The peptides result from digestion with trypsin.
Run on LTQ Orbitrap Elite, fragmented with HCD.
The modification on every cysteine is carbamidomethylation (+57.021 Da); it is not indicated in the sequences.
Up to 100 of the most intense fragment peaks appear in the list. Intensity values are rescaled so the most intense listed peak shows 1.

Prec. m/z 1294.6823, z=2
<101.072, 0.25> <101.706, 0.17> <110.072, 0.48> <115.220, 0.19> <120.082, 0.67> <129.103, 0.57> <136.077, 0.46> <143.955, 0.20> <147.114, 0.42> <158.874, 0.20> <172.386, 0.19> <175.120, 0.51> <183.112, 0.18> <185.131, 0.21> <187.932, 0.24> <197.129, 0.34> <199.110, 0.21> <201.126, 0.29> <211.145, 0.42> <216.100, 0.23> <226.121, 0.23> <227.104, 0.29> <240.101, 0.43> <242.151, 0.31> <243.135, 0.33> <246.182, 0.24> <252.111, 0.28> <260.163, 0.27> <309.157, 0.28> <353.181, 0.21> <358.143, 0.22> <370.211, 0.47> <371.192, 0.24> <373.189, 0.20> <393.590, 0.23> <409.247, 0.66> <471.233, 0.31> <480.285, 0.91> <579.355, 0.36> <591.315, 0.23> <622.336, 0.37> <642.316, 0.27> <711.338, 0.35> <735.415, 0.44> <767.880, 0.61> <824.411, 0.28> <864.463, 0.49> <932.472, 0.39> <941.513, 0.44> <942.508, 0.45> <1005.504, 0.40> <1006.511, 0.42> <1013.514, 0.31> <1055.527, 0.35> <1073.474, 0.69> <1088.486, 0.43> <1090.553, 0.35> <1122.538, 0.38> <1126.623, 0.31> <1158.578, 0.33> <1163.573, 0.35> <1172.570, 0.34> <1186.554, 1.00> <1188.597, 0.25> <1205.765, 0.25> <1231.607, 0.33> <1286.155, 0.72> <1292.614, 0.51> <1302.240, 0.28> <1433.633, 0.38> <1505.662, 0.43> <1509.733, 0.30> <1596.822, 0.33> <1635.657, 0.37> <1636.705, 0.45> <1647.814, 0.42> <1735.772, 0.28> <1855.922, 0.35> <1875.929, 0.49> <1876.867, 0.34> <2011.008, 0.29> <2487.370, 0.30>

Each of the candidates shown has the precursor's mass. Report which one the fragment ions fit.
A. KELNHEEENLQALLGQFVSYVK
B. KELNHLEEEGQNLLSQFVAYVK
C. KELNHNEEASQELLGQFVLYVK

B, sequence KELNHLEEEGQNLLSQFVAYVK. How many b and y ions match? 5 for A, 16 for B and 5 for C.

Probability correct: 99%
Assignments:
480.285,y4
1286.155,precursor-NH3 2+
120.082,Imm-F
409.247,y3
767.880,b13 2+
129.103,y1-H2O
864.463,b7
110.072,Imm-H
136.077,Imm-Y
942.508,y8 13C
941.513,y8
735.415,b6
1647.814,b14
147.114,y1
1005.504,b17 2+
1122.538,b9
622.336,b5
579.355,y5
1090.553,b19 2+
1163.573,b20-NH3 2+
711.338,b12 2+
824.411,b14 2+
101.072,Imm-Q
246.182,y2